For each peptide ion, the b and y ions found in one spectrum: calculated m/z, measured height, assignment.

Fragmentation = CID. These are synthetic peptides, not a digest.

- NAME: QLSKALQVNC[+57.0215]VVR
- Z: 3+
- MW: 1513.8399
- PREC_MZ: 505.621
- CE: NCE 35
Product m/z    Height         Annotation
175.119        2500           y1
274.187        2500           y2
324.168        2500           y5²⁺
373.256        6249           y3
437.732        3750           y7²⁺
494.274        9999           y8²⁺
533.286        5000           y4
637.356        8749           y11²⁺
647.329        8749           y5
746.398        5000           y6
$$$$

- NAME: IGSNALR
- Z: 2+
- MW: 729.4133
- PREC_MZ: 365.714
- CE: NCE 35
Product m/z    Height         Annotation
171.113        4299           b2
175.119        1100           y1
237.145        100            y4²⁺
258.145        1100           b3
280.661        700            y5²⁺
288.203        2500           y2
309.172        400            y6²⁺
359.240        3999           y3
372.188        100            b4
443.225        1899           b5
473.283        1999           y4
556.309        300            b6
560.315        8398           y5
617.337        9999           y6
$$$$

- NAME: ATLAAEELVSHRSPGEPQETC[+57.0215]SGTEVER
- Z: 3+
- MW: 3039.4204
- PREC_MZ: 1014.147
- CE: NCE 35
Product m/z    Height         Annotation
357.213        100            b4
403.230        600            y3
428.250        200            b5
469.206        200            y8²⁺
557.293        300            b6
633.320        200            y5
639.844        1300           b12²⁺
683.360        1400           b13²⁺
686.336        400            b7
690.342        600            y6
696.807        2199           y12²⁺
731.886        300            b14²⁺
760.397        1000           b15²⁺
761.328        500            y13²⁺
777.374        800            y7
789.839        200            y14²⁺
799.420        600            b8
824.918        8398           b16²⁺
838.365        3300           y15²⁺
873.444        600            b17²⁺
881.881        1300           y16²⁺
898.488        500            b9
937.404        1899           y8
959.932        4499           y17²⁺
985.520        800            b10
1001.995       2300           b19²⁺
1028.461       2700           y18²⁺
1038.452       1999           y9
1071.977       9999           y19²⁺
1121.511       5898           y20²⁺
1122.579       4199           b11
1132.534       600            b21²⁺
1167.495       1500           y10
1176.050       400            b22²⁺
1178.053       3300           y21²⁺
1204.561       200            b23²⁺
1242.575       3000           y22²⁺
1278.680       1300           b12
1295.553       400            y11
1307.096       3300           y23²⁺
1319.606       1200           b25²⁺
1342.615       5898           y24²⁺
1365.712       1300           b13
1369.140       500            b26²⁺
1378.133       3798           y25²⁺
1392.606       5097           y12
1433.662       300            b27²⁺
1434.675       1700           y26²⁺
1521.649       200            y13
1578.670       300            y14
1648.829       600            b16
1675.723       500            y15
1745.882       200            b17
1762.755       400            y16
$$$$

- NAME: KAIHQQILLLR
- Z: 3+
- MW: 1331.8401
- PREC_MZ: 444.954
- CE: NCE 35
Product m/z    Height         Annotation
175.119        533            y1
225.645        400            b4²⁺
257.689        267            y4²⁺
288.203        1866           y2
289.674        1067           b5²⁺
313.223        267            b3
314.231        267            y5²⁺
353.703        2800           b6²⁺
378.261        133            y6²⁺
401.287        7065           y3
410.245        4133           b7²⁺
450.282        1466           b4
466.787        1466           b8²⁺
510.819        2267           y8²⁺
514.371        8666           y4
523.329        666            b9²⁺
567.361        2267           y9²⁺
578.341        533            b5
579.872        666            b10²⁺
602.880        9999           y10²⁺
627.455        3867           y5
706.399        400            b6
755.514        1333           y6
819.484        133            b7
883.572        400            y7
$$$$

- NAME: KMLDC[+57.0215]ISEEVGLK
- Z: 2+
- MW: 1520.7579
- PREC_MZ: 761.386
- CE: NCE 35
Product m/z    Height         Annotation
260.143        500            b2
317.218        1400           y3
337.690        200            y6²⁺
373.227        700            b3
416.287        2600           y4
488.254        4699           b4
489.225        600            b8²⁺
517.763        200            y9²⁺
545.329        1600           y5
553.746        200            b9²⁺
575.276        300            y10²⁺
603.281        100            b10²⁺
631.818        500            y11²⁺
648.284        600            b5
674.372        900            y6
688.333        300            b12²⁺
697.339        1100           y12²⁺
848.400        500            b7
874.488        2199           y8
977.443        1200           b8
1034.519       9999           y9
1106.486       2199           b9
1149.546       4099           y10
1205.554       1800           b10
1262.576       6601           b11
1375.660       1600           b12
1393.670       3601           y12
$$$$

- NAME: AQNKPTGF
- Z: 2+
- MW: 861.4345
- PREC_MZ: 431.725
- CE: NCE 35
Product m/z    Height         Annotation
166.086        1400           y1
200.103        3501           b2
223.108        800            y2
314.146        600            b3
324.155        100            y3
349.185        100            b7²⁺
396.206        1000           y7²⁺
421.208        1200           y4
442.241        200            b4
549.303        1200           y5
640.341        1000           b6
663.346        9999           y6
697.363        900            b7
$$$$

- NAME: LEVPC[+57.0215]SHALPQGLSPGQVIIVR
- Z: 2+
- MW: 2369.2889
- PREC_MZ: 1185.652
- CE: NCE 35
Product m/z    Height         Annotation
500.355        200            y4
599.424        200            y5
784.504        200            y7
823.377        500            b7
842.996        300            y16²⁺
881.557        1999           y8
886.513        100            y17²⁺
894.414        1700           b8
968.589        1600           y9
1007.498       5297           b9
1015.054       5000           y19²⁺
1064.588       2700           y20²⁺
1081.673       300            y10
1104.551       200            b10
1129.110       100            y21²⁺
1138.694       800            y11
1232.609       300            b11
1266.753       200            y12
1289.631       200            b12
1363.806       9999           y13
1402.715       800            b13
1476.890       1700           y14
1489.747       600            b14
1547.927       1100           y15
1643.821       100            b16
1684.986       300            y16
1772.018       200            y17
1870.948       100            b18
1984.032       100            b19
$$$$

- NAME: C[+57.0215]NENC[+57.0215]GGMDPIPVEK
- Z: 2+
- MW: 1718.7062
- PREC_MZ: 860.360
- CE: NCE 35
Product m/z    Height         Annotation
275.081        100            b2
276.155        400            y2
375.224        200            y3
404.123        400            b3
472.277        9999           y4
518.166        600            b4
585.361        100            y5
601.781        200            y11²⁺
678.197        800            b5
682.413        4699           y6
723.324        200            y13²⁺
735.219        400            b6
780.345        200            y14²⁺
792.240        100            b7
797.440        2800           y7
923.280        500            b8
928.481        600            y8
985.502        800            y9
1038.307       3000           b9
1042.524       2199           y10
1202.554       1200           y11
1248.444       7099           b11
1316.597       1300           y12
1444.565       800            b13
1445.640       1100           y13
1573.608       500            b14
$$$$

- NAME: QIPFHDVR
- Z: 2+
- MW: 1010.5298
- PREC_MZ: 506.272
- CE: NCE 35
Product m/z    Height         Annotation
175.119        500            y1
242.150        1999           b2
274.187        7099           y2
385.701        3200           y6²⁺
389.214        400            y3
442.243        500            y7²⁺
486.271        300            b4
526.273        300            y4
623.330        200            b5
673.342        200            y5
738.357        3000           b6
770.394        9999           y6
837.425        100            b7
$$$$

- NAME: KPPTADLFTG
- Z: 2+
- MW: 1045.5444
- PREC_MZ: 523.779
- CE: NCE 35
Product m/z    Height         Annotation
177.087        2600           y2
226.155        400            b2
324.155        1000           y3
424.255        300            b4
435.740        900            b8²⁺
437.239        400            y4
486.263        8500           b9²⁺
495.293        700            b5
552.266        200            y5
610.320        1000           b6
623.304        200            y6
723.404        2700           b7
724.351        1100           y7
821.404        600            y8
870.472        9999           b8
$$$$

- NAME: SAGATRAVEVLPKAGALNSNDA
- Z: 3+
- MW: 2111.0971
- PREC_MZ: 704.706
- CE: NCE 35
Product m/z    Height         Annotation
205.082        100            y2
319.125        200            y3
388.183        100            b5
406.157        800            y4
422.220        500            b9²⁺
471.754        6298           b10²⁺
520.200        2300           y5
528.296        9999           b11²⁺
529.267        3701           y11²⁺
544.284        200            b6
576.822        400            b12²⁺
585.809        700            y12²⁺
615.321        300            b7
633.284        700            y6
635.344        300            y13²⁺
640.870        900            b13²⁺
676.388        2400           b14²⁺
714.389        400            b8
740.418        2199           b16²⁺
761.342        500            y8
796.960        5097           b17²⁺
832.380        500            y9
843.432        1200           b9
853.981        6498           b18²⁺
897.497        2099           b19²⁺
913.492        100            y18²⁺
942.500        3300           b10
954.518        3899           b20²⁺
960.474        100            y10
977.521        500            y20²⁺
1012.032       500            b21²⁺
1013.040       400            y21²⁺
1055.584       4399           b11
1057.527       6298           y11
1170.611       200            y12
$$$$

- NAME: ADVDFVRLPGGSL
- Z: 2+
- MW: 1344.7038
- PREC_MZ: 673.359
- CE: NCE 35
Product m/z    Height         Annotation
219.134        200            y2
286.140        200            b3
401.167        500            b4
402.206        100            b7²⁺
430.230        8197           y5
473.279        200            y9²⁺
507.274        200            b9²⁺
530.793        100            y10²⁺
535.785        100            b10²⁺
543.314        2400           y6
548.235        1999           b5
564.296        700            b11²⁺
580.327        1200           y11²⁺
607.812        2600           b12²⁺
637.841        400            y12²⁺
647.304        2400           b6
699.415        4799           y7
798.483        3000           y8
803.405        2500           b7
916.489        9999           b8
945.552        1100           y9
1013.541       200            b9
1060.579       1200           y10
1070.563       400            b10
1127.584       600            b11
$$$$